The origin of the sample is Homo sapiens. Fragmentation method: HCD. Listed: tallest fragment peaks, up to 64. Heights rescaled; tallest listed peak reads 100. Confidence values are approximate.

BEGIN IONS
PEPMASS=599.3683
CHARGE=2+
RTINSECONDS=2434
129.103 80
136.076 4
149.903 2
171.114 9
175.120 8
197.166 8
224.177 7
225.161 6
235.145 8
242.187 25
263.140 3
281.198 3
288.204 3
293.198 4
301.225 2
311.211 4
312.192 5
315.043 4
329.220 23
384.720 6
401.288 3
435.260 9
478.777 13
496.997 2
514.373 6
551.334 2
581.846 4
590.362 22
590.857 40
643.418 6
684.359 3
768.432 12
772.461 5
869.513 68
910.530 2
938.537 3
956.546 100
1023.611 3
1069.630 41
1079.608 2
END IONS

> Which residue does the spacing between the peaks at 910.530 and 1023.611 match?
The step is 113.081; leucine or isoleucine (L/I) has residue mass 113.084 and matches it.

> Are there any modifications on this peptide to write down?
No modifications to list.

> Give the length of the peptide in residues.
Peptide length = 10 residues.

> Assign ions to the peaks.
ion	m/z
y8	956.546
y7	869.513
y9	1069.630
prec-NH3++	590.857
b2	242.187
b3	329.220
prec-H2O++	590.362
y8++	478.777
y7++	435.260
y1	175.120
b2-H2O	224.177
y4	514.373
y5	643.418
b2-NH3	225.161
b3-NH3	312.192
y6	772.461
b3-H2O	311.211
y3	401.288
y8-H2O	938.537
y2	288.204
b9	1023.611
b6	684.359
a3	301.225
b8	910.530

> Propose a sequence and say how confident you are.
1. KLSPEELLLR, 99%

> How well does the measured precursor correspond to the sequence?
The calculated m/z is 599.3637, so the error is +7.7 ppm.